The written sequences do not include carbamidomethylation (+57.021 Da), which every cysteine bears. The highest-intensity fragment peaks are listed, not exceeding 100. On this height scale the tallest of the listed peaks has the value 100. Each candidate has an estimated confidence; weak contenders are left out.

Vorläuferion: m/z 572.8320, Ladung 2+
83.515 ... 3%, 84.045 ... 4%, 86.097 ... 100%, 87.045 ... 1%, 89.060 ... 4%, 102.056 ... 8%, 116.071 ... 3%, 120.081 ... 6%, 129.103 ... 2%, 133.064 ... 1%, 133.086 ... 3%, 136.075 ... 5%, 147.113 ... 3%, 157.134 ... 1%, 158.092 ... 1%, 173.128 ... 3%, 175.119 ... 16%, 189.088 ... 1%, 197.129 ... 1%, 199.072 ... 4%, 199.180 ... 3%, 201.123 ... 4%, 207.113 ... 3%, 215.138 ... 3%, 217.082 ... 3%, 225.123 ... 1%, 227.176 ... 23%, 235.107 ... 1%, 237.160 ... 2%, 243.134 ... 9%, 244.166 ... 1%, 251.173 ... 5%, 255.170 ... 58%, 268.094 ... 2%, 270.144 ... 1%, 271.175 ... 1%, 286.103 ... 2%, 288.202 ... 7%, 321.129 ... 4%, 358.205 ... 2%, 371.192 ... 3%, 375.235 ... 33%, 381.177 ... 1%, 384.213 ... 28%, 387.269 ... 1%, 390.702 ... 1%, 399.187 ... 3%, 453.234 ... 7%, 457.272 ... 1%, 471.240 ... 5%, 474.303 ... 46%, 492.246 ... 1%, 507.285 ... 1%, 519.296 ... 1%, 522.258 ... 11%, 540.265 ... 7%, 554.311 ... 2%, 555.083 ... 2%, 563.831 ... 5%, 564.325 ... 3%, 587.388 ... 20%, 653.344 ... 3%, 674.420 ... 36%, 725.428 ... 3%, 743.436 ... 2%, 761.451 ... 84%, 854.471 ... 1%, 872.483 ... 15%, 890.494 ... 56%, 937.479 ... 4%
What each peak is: 84.045 is imm. E-18 | 86.097 is imm. L/I | 102.056 is imm. E | 158.092 is y1-17 | 173.128 is int(SI-28) | 175.119 is y1 | 189.088 is int(ES-28) | 199.072 is int(ES-18) | 201.123 is int(SI) | 215.138 is int(IE-28) | 217.082 is int(ES) | 225.123 is int(IE-18) | 227.176 is a2 | 237.160 is b2-18 | 243.134 is int(IE) | 255.170 is b2 | 271.175 is y2-17 | 288.202 is y2 | 358.205 is y3-17 | 375.235 is y3 | 384.213 is b3 | 453.234 is b4-18 | 474.303 is y4 | 540.265 is b5-18 | 563.831 is parent-18^2 | 587.388 is y5 | 653.344 is b6-18 | 674.420 is y6 | 743.436 is y7-18 | 761.451 is y7 | 872.483 is y8-18 | 890.494 is y8
Possible sequences: {"[Formyl]-LIESSIVSIR": "probable, 85%", "another sequence or form": "unlikely, 15%"}
PTMs: formylation on the N-terminus
Chemical formula: C50H89N13O17
Theoretical neutral mass: 1143.6499 Da
Precursor error: -0.4 ppm
Bonds covered: 8 of 9
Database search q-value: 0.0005
Order not fixed by the main ion series: L1-I2

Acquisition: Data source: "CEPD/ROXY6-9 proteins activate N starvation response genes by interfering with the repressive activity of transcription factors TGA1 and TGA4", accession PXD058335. In terms of species, the sample is from Arabidopsis thaliana. Recorded for this sample: strain: Col-0; material: root; treatment: biotin 150 µM, 1 h; extract: streptavidin pull-down of biotinylated proteins. Protease used: trypsin. Spectrometer: Q Exactive HF. These are deconvoluted peaks, so an ion of higher charge, the precursor included, can appear at its 1+ m/z.